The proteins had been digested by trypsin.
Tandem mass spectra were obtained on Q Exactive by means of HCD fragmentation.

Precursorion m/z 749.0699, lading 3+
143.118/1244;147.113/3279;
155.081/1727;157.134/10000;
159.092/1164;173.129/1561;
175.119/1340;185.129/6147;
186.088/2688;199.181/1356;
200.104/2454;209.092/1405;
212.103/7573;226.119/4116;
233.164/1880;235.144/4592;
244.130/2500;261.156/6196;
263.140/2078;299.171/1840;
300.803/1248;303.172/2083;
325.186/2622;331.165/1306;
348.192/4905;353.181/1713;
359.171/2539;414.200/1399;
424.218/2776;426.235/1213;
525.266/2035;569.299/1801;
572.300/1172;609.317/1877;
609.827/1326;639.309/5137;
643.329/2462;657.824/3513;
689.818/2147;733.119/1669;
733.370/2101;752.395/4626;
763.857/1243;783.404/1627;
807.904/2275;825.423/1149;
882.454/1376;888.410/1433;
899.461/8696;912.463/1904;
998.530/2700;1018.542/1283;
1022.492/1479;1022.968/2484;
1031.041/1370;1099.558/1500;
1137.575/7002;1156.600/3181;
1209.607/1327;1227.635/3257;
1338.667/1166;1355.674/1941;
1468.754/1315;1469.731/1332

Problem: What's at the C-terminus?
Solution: That is lysine (K).

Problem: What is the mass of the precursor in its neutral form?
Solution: Take the m/z, subtract 1.00728, multiply what remains by 3, and you get 2244.188 Da.

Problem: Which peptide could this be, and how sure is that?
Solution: ALYVSDKLQAGTVFINTYNK, 0.99

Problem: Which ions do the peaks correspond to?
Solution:
147.11 → y1
157.13 → a2
185.13 → b2
200.10 → internal QA
244.13 → y2-17
261.16 → y2
263.14 → y4^2
348.19 → b3
424.22 → y3
525.27 → y4
639.31 → y5
752.40 → y6
899.46 → y7
998.53 → y8
1018.54 → b9
1031.04 → y18^2
1156.60 → y10
1209.61 → y11-18
1227.64 → y11
1338.67 → y12-17
1355.67 → y12
1468.75 → y13

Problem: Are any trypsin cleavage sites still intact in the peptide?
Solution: The chain stayed uncut after K7, which makes 1.

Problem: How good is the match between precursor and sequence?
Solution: theoretical_mz=749.0670; error=+3.9 ppm.